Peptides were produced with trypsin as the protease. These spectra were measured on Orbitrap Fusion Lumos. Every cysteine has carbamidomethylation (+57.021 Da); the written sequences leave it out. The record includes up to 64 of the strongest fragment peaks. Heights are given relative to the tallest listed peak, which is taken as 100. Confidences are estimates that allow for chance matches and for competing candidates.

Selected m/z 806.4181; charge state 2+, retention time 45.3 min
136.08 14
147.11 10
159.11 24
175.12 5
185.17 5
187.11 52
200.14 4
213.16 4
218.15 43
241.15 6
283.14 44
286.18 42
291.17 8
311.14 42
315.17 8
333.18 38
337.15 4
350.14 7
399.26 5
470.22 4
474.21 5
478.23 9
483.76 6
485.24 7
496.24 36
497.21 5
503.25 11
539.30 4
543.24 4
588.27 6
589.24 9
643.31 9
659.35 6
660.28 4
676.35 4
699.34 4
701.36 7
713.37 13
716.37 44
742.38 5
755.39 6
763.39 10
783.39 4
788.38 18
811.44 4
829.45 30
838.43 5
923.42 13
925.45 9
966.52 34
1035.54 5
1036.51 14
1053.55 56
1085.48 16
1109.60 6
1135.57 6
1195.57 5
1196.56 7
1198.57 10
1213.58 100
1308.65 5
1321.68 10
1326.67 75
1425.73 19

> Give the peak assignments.
- y11, 1213.58
- y12, 1326.67
- y10, 1053.55
- b2, 187.11
- y7, 716.37
- b3, 286.18
- y9, 966.52
- y8, 829.45
- a2, 159.11
- y13, 1425.73
- y10-NH3, 1036.51
- y13++, 713.37
- y5, 503.25
- b12, 1321.68
- y1, 147.11
- y3, 291.17
- y5-H2O, 485.24
- y11-NH3, 1196.56
- y6, 659.35
- y9++, 483.76
- a7, 755.39
- b10, 1109.60
- y11-H2O, 1195.57
- y10-H2O, 1035.54
- b4, 399.26
- internal-VL-CO, 185.17
- y12-H2O, 1308.65
- b7, 783.39
- internal-VL, 213.16
- y7-NH3, 699.34
- y8-H2O, 811.44

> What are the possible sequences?
SVVLCSHLGRPDGSK
ID confidence: high, 99%

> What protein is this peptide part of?
Phosphoglycerate kinase (g.25710, A0A1B6FQ82, Cuerna arida), residues 56 to 70; number of other genes with the same peptide: 1.

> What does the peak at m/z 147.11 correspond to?
The peak at m/z 147.11 is y1: the last residue (K), charge 1+.

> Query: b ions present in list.
b2, b3, b4, b7, b10 and b12.